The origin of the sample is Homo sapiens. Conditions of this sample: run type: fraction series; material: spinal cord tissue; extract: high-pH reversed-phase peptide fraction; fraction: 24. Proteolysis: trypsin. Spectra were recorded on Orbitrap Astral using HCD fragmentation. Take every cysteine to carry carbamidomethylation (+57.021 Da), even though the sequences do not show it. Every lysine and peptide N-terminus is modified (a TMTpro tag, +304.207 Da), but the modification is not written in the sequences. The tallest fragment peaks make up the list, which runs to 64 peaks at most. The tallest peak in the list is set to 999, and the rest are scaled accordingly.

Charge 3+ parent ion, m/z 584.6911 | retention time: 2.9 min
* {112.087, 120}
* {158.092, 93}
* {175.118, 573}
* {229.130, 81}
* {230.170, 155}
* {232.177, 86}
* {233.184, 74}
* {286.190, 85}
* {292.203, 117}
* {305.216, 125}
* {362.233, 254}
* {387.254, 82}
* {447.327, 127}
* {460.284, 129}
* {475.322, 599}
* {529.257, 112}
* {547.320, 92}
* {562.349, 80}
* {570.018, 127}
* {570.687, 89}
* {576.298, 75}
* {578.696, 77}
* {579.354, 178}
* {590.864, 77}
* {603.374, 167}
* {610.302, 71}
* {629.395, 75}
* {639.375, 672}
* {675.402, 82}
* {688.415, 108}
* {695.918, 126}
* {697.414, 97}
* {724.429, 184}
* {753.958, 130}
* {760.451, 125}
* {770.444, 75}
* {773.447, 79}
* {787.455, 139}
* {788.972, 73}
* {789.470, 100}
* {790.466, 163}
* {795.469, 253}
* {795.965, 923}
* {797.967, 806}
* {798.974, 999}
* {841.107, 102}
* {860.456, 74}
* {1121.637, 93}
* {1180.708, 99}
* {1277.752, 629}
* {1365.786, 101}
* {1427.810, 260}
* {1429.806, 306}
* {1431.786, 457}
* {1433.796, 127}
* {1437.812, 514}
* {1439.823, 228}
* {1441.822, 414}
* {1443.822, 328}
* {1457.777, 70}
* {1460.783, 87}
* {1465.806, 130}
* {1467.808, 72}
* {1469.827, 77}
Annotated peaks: 175.12: y1, 460.28: y4, 547.32: y5, 562.35: y8++, 1180.71: y9, 590.86: y9++, 1277.75: y10, 639.38: y10++, 695.92: y11++, 362.23: b1, 475.32: b2, 629.40: b4, 773.45: b6, 603.37: b7++, 697.41: b9++, 753.96: b10++, 789.47: b11++, 158.09: y1-NH3, 229.13: y2-NH3, 688.42: b9-H2O++, 447.33: a2, 578.70: prec-H2O+++, 112.09: Imm-R-NH3, 305.22: tag ion
Sequence: GLPGSGKSTLAR
ID confidence: 99%
PTMs: only the fixed ones
Intensity explained: 36%
Backbone bonds with an ion: 10 of 11
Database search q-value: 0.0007
Residues the ladder does not order: S5-G6